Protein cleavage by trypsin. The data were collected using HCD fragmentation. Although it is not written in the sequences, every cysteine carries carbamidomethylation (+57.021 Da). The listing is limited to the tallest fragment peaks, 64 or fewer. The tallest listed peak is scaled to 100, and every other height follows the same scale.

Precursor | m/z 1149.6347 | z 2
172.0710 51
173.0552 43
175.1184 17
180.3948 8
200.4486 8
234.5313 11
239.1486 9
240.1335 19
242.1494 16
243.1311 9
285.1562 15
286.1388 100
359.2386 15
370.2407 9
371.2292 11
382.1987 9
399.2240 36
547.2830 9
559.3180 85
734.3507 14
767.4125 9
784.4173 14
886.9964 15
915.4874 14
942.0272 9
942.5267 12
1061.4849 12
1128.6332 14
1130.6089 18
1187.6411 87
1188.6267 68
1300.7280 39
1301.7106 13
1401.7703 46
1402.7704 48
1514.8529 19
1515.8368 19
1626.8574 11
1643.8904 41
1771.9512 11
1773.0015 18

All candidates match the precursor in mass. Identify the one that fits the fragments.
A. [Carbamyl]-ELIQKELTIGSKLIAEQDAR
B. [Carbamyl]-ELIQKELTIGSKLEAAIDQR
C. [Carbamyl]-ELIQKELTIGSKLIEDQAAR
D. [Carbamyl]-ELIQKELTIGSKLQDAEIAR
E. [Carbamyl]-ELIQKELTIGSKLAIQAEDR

Option D.

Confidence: 0.99
Matched peaks: 286.1388 [b2] | 1187.6411 [y11] | 559.3180 [y5] | 1402.7704 [y13 13C] | 1401.7703 [y13] | 173.0552 [b1] | 1643.8904 [y15] | 1300.7280 [y12] | 399.2240 [b3] | 1514.8529 [y14] | 1130.6089 [y10] | 175.1184 [y1] | 242.1494 [int. IQ] | 359.2386 [y3] | 784.4173 [b6] | 915.4874 [y8] | 1626.8574 [y15-NH3] | 371.2292 [a3] | 370.2407 [int. IQK] | 243.1311 [int. EL]